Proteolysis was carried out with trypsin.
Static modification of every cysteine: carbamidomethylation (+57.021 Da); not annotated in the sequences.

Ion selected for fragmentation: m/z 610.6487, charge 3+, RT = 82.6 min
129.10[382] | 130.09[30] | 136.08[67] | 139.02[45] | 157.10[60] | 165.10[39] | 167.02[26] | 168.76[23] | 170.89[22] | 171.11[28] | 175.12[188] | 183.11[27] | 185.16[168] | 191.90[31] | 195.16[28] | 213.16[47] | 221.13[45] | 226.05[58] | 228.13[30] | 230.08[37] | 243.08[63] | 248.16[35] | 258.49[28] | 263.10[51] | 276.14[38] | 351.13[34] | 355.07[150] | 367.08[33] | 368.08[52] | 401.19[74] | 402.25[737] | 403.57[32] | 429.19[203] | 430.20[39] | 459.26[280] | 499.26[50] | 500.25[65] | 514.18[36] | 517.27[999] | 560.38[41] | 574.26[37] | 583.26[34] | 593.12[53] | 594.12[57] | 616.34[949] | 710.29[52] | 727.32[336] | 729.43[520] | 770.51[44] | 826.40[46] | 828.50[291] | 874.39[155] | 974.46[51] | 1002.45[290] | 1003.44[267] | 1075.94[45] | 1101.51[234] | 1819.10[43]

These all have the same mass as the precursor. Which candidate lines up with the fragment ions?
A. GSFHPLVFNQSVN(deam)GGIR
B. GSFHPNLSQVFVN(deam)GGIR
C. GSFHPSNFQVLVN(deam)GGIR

The answer is GSFHPSNFQVLVN(deam)GGIR, option C.

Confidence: 99%
Annotated peaks:
171.11 int. GI
175.12 y1
185.16 int. VL-28
213.16 int. VL
228.13 int. QV
230.08 int. N(deam)GG
276.14 int. FQ
401.19 a4
402.25 y4
429.19 b4
500.25 y5-17
517.27 y5
574.26 int. PSNFQ
616.34 y6
710.29 b7-17
727.32 b7
729.43 y7
828.50 y8
874.39 b8
974.46 a9
1002.45 b9
1101.51 b10